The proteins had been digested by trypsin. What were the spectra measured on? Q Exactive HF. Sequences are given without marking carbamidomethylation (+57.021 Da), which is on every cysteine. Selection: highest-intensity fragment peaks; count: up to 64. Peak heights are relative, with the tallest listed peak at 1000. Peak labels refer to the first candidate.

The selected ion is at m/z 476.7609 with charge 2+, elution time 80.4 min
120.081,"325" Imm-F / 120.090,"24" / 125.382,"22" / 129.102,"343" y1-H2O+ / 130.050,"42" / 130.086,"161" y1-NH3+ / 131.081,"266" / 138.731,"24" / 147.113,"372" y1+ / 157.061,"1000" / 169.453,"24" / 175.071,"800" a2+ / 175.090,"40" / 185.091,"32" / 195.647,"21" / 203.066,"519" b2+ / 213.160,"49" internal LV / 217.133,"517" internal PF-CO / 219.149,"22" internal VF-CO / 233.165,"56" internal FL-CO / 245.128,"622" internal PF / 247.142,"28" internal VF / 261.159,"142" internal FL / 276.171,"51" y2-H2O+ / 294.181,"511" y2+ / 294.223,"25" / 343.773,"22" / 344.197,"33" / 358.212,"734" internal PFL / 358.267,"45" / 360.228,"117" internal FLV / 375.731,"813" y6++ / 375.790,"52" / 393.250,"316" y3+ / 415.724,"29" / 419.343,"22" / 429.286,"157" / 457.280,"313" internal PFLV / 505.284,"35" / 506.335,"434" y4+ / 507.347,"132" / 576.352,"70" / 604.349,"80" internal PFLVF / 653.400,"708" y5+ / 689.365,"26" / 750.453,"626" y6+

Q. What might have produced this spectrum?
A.
1) SDPFLVFK, 99%